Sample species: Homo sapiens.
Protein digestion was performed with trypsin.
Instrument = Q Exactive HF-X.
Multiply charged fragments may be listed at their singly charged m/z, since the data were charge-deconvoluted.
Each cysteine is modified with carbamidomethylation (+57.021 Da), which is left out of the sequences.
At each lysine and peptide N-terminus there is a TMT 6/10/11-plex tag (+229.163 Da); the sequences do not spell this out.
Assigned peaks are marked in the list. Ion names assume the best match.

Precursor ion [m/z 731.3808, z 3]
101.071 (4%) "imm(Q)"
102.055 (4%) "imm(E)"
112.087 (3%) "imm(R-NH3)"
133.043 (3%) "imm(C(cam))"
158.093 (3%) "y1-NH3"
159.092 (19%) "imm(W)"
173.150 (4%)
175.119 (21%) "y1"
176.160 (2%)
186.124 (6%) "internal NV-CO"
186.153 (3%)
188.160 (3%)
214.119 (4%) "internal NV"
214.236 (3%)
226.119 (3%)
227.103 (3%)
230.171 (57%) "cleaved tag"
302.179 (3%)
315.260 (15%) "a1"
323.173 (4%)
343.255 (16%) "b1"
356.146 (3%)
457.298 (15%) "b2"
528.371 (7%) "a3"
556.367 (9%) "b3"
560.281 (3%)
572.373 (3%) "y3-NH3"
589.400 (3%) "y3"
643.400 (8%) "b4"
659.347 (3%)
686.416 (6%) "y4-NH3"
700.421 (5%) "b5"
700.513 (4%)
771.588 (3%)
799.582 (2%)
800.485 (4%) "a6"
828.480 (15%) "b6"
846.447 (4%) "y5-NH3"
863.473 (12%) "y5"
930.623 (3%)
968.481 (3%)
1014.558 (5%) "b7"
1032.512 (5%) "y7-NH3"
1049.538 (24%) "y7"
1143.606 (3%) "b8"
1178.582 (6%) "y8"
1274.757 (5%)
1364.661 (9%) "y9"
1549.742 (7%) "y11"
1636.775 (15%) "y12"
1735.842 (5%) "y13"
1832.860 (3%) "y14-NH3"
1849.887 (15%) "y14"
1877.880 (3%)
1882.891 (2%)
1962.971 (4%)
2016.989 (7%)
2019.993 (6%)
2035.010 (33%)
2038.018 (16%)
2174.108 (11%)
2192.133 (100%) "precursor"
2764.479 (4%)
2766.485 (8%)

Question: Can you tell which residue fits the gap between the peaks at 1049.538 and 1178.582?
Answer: Peak-to-peak difference 129.044; matches glutamate (E), residue mass 129.043.

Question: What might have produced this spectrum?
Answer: INVSGQWEGECNGKR
Match confidence: near certain

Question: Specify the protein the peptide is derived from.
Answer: Adapter molecule crk (CRK, P46108), residues 269 to 283.